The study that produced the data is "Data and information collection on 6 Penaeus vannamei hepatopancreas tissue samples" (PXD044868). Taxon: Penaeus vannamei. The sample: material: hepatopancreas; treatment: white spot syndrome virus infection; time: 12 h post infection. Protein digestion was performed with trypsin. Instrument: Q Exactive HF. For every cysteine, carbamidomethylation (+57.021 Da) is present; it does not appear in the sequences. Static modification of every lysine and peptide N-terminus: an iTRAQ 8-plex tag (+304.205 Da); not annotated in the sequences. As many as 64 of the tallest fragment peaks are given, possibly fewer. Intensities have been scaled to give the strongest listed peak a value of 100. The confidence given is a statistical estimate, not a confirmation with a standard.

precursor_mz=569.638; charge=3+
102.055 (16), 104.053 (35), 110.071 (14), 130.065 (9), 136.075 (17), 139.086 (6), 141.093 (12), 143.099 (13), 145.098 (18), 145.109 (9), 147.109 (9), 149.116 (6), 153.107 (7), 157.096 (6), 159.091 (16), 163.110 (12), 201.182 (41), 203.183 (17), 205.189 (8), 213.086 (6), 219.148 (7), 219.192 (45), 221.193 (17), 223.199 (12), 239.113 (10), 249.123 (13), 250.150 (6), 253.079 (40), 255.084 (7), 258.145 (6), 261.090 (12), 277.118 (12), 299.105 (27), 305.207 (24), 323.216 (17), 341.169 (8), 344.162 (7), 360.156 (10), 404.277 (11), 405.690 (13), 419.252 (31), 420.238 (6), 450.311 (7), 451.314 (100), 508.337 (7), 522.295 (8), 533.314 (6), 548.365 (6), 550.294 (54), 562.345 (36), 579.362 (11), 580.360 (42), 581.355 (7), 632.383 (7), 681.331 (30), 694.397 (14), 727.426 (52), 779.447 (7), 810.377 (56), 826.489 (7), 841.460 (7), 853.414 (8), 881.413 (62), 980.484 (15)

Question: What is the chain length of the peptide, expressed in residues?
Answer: 9 residues.

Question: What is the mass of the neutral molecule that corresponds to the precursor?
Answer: 1705.892 Da; that is (m/z − 1.00728) times 3.

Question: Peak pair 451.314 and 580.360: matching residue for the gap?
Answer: gap=129.046; residue=glutamate (E); residue mass=129.043

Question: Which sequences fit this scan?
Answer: NMMEAVFEK [0.99]

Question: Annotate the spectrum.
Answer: immonium E (102.055); immonium M (104.053); int. FE-CO (249.123); int. ME (261.090); int. FE (277.118); b1 (419.252); y1 (451.314); a2 (522.295); b2 (550.294); y2-H2O (562.345); y2 (580.360); b3 (681.331); y3 (727.426); b4 (810.377); y4 (826.489); a5 (853.414); b5 (881.413); b6 (980.484)

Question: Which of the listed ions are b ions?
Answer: b1, b2, b3, b4, b5 and b6.

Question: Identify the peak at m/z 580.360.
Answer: m/z 580.360: y2, the last 2 residues (EK), charge 1+.

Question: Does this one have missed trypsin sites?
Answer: No, none.

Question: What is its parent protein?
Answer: Hypoxia up-regulated protein 1 (HYOU, A0A411ASC0), residues 550 to 558 (other genes whose proteins hold it: 1).